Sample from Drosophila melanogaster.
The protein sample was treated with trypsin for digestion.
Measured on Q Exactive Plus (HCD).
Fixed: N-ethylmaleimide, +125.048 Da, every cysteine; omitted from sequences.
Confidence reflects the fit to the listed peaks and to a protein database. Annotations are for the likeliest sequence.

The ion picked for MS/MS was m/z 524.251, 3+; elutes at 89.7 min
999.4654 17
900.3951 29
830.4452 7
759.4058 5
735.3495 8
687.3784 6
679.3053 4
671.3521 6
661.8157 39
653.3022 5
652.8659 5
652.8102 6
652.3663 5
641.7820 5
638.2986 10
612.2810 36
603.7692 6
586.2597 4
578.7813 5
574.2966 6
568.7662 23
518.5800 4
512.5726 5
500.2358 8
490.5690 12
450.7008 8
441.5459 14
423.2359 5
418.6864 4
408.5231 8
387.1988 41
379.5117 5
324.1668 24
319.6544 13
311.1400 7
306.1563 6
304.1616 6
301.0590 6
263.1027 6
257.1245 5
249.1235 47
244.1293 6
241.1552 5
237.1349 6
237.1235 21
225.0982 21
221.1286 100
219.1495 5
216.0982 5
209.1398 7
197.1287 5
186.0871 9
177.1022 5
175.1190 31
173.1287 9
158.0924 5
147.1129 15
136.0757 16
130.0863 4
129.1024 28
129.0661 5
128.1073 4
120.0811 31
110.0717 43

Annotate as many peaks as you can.
175.1190: y1; 387.1988: y3; 638.2986: y5; 319.6544: y5^2+; 900.3951: y7; 450.7008: y7^2+; 999.4654: y8; 500.2358: y8^2+; 568.7662: y9^2+; 612.2810: y10^2+; 408.5231: y10^3+; 661.8157: y11^2+; 441.5459: y11^3+; 735.3495: y12^2+; 490.5690: y12^3+; 249.1235: b2; 671.3521: b6; 158.0924: y1-NH3; 311.1400: y5-NH3^2+; 603.7692: y10-NH3^2+; 652.8102: y11-H2O^2+; 653.3022: y11-NH3^2+; 221.1286: a2; 518.5800: precursor-NH3^3+; 209.1398: internal HV-CO; 225.0982: internal SH; 237.1349: internal HV; 263.1027: internal FD; 306.1563: internal VSH-H2O; 324.1668: internal VSH; 423.2359: internal VSHV; 110.0717: immonium H; 120.0811: immonium F

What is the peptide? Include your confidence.
TFVSHVFDNHPDR
How sure: very strong, 99%